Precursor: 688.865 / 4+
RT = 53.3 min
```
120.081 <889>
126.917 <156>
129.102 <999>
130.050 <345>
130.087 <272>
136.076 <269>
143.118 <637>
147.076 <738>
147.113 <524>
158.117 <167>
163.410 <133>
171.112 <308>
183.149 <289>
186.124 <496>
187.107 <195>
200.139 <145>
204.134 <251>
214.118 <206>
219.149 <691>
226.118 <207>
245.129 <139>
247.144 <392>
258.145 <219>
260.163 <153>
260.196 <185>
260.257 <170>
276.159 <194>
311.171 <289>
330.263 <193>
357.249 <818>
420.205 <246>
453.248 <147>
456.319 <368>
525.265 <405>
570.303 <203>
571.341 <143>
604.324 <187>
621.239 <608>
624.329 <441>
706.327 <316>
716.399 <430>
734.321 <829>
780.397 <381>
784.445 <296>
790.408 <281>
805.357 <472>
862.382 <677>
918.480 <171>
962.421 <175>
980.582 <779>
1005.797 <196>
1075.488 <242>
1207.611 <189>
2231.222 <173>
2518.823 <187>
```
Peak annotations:
129.10: y1-H2O
130.09: y1-NH3
147.11: y1
260.20: y2
311.17: int(PVN)
357.25: y3
456.32: y4
525.27: int(PVNVD)
571.34: y5
621.24: b6
706.33: a7
734.32: b7
784.45: y7
805.36: b8
862.38: b9
980.58: y9
1075.49: b11
Best candidate: (pyro)-QSNHNGLAGVNVENNKIPVNVDVPIK [probable]
Chemical formula: C119H194N36O39
Share of listed intensity explained: 43%
Backbone bonds with an ion: 12 of 25
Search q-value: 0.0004
Protein: Uncharacterized protein (AFUA_4G09310, Q4WPH8)
Residues: 157-182
Measured neutral mass: 2751.431 Da
Residues the ladder does not order: Q1-G6, V10-N11, V12-I17, P18-V19, N20-V21

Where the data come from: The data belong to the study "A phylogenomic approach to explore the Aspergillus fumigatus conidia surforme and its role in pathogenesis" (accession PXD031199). The sample: material: conidial surface peptides (trypsin shaving); medium: potato dextrose agar. Digest: trypsin. Acquisition instrument: Q Exactive HF.